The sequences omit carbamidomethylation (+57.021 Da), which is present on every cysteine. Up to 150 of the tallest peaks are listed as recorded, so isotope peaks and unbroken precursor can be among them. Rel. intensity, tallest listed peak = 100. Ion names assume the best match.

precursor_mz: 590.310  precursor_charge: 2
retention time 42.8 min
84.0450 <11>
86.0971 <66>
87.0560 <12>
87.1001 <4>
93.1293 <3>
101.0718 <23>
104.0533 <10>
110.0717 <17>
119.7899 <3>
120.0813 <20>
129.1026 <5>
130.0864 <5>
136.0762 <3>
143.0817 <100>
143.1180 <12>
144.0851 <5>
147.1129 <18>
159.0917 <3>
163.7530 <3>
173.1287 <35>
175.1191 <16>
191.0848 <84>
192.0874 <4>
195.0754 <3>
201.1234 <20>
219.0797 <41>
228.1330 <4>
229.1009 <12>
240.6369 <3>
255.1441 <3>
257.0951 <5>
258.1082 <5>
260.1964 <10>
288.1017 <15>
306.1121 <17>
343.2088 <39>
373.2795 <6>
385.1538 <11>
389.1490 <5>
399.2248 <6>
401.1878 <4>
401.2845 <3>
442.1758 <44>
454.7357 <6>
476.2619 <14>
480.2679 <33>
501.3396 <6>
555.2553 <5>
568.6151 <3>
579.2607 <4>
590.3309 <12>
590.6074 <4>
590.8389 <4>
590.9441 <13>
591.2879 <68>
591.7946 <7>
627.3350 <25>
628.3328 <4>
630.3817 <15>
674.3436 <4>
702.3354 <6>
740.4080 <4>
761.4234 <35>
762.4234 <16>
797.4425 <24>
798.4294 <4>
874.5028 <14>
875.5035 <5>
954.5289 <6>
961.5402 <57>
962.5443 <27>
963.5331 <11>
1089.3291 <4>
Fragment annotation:
147.1129  y1 +K
260.1964  y2 +L
373.2795  y3 +L
501.3396  y4 +Q
630.3817  y5 +E
761.4234  y6 +M
874.5028  y7 +L
961.5402  y8 +S
219.0797  b2 +SM
306.1121  b3 +S
129.1026  y1-H2O
130.0864  y1-NH3
288.1017  b3-H2O
401.1878  b4-H2O
191.0848  a2
173.1287  internal SL-CO
201.1234  internal SL
258.1082  internal EQ
389.1490  internal MEQ
84.0450  imm. E-H2O
86.0971  imm. L/I
101.0718  imm. Q
104.0533  imm. M
87.1001  imm. L/I 13C
192.0874  a2 13C
762.4234  y6 13C
875.5035  y7 13C
962.5443  y8 13C
Peptide call: SMSLMEQLLK
Probability: 0.99
Modified residues: none
Molecular formula: C50H90N12O16S2
Protein match: Nucleoporin NUP188 (NUP188, Q5SRE5)
Location: 1400-1409
Precursor neutral mass: 1178.605 Da
Residues the ladder does not order: S1-M2

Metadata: Organism: Homo sapiens. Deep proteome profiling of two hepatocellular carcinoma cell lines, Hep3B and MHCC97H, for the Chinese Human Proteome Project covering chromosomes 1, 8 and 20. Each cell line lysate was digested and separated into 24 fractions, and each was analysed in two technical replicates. Recorded for this sample: run type: fraction series; strain: Hep3B; material: cells; health: hepatocellular carcinoma; method: Q Exactive, data-dependent LC-MS/MS; fraction: fraction 15. Precursor fragmentation: HCD.